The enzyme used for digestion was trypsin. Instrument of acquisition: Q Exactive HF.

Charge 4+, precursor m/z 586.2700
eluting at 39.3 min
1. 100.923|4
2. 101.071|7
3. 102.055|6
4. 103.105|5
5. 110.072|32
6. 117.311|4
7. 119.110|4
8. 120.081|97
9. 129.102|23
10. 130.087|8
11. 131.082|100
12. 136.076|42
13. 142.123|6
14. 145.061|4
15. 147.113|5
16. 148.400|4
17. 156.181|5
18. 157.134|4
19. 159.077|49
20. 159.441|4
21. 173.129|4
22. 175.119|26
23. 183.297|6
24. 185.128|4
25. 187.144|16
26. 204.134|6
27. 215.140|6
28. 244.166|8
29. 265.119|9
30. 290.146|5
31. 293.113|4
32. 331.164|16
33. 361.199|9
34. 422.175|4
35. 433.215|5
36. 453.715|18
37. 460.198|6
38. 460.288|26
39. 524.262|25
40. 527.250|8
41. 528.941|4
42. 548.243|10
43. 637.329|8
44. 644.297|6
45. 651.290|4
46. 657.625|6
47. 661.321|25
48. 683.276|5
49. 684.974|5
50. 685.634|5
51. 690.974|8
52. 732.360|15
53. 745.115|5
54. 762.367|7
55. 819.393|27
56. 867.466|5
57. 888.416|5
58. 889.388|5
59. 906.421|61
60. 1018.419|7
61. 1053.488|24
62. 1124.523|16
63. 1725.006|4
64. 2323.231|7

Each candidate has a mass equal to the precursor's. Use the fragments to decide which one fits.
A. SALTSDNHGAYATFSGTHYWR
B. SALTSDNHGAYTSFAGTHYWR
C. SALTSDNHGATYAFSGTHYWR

Answer: C, SALTSDNHGATYAFSGTHYWR.

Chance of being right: 0.99
Assignments:
131.082  a2
120.081  immonium F
906.421  y7
159.077  b2
136.076  immonium Y
110.072  immonium H
819.393  y6
175.119  y1
524.262  y3
661.321  y4
1053.488  y8
453.715  y7 2+
187.144  LT-CO internal
1124.523  y9
331.164  y4 2+
265.119  TY internal
361.199  y2
527.250  y8 2+
244.166  a3
690.974  y18 3+
762.367  y5
644.297  y10 2+
215.140  LT internal
888.416  y7-H2O
889.388  y7-NH3
185.128  AL internal
145.061  SG internal
157.134  AL-CO internal